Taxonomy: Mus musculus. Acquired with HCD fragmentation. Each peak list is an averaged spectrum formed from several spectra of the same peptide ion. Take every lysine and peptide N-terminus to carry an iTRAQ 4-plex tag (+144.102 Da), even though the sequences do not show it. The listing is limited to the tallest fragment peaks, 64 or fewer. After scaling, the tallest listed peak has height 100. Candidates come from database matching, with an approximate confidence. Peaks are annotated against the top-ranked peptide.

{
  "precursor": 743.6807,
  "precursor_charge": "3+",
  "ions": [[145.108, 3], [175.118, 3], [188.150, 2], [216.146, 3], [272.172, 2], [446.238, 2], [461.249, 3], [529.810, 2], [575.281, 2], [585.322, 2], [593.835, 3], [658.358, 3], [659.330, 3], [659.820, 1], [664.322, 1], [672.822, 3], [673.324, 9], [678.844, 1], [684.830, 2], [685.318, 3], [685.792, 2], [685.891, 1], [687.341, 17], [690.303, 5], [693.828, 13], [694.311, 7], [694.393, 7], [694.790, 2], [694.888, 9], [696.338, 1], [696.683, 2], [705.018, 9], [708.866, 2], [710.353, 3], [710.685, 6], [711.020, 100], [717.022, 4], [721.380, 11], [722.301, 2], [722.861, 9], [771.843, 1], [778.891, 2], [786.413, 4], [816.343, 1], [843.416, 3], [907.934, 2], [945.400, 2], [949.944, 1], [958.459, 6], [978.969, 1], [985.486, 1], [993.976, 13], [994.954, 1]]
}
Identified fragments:
175.118: y1
461.249: y4
687.341: y6
786.413: y7
529.810: y8^2
593.835: y9^2
658.358: y10^2
216.146: b1
446.238: b3
575.281: b4
690.303: b5
722.301: b10^2
771.843: b11^2
585.322: y9-NH3^2
721.380: y12-H3PO4^2
778.891: y13-H3PO4^2
843.416: y14-H3PO4^2
907.934: y15-H3PO4^2
958.459: y16-H3PO4^2
816.343: b7-H3PO4
945.400: b8-H3PO4
673.324: b10-H3PO4^2
722.861: b11-H3PO4^2
978.969: b16-H3PO4^2
188.150: a1
711.020: precursor-H3PO4^3
145.108: whole tag
Peptide candidates: {"ATEEDGS(+79.97)EQKVPEATNR": "99%"}
Mods: phosphorylation on S7
Elemental formula: C82[13C]6H146N25[15N]2O38P
Matched intensity: 66%
Cleavages seen: 11 of 16
Protein match: Antithrombin-III (Serpinc1, P32261)
Location: 63-79
Protein's organism: Mus musculus
Order not fixed by the main ion series: T2-E3, G6-S7, P12-E13, A14-N16